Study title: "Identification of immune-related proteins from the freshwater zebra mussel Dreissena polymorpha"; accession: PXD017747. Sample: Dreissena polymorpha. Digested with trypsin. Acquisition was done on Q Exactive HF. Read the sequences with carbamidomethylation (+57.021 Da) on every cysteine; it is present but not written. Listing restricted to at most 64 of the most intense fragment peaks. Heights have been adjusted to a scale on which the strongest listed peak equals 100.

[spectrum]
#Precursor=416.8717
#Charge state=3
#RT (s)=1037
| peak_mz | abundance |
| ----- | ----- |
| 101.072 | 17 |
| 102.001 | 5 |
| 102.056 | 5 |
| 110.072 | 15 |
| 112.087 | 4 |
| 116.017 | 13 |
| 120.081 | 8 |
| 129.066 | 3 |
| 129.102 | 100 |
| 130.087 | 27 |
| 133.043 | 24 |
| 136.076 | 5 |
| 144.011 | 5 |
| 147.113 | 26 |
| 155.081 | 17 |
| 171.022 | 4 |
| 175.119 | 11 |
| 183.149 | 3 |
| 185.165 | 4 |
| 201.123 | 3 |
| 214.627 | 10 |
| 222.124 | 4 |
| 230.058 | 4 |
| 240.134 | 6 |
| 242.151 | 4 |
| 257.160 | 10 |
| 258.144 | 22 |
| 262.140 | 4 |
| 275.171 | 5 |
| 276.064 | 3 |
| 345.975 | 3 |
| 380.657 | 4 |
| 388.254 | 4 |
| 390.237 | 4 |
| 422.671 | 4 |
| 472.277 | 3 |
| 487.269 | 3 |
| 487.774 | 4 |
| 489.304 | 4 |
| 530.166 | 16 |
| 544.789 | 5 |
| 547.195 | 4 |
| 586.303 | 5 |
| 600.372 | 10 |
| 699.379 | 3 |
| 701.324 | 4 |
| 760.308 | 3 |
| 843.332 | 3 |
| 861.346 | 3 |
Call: CDDRVNTLQK (prob. 99%)
Modifications: only the fixed ones
Elemental formula: C49H85N17O19S
Calculated mass: 1247.5928 Da
Precursor mass error: +0.3 ppm
Matched intensity: 65%
Backbone bonds with an ion: 7 of 9
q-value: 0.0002
Observed mass: 1247.593 Da
Assigned peaks: y1-18 129.102, y1-17 130.087, y1 147.113, a1 133.043, y2-17 258.144, imm Q 101.072, b4-17 530.166, y2-18 257.160, y2 275.171, y9^2 544.789, y4 489.304, y3 388.254, imm R-17 112.087, b7-17^2 422.671, y8^2 isotope 487.774, b4 547.195, b6^2 380.657, b7 861.346, b7-18 843.332, y8^2 487.269, y4-17 472.277, b2 276.064, b6 760.308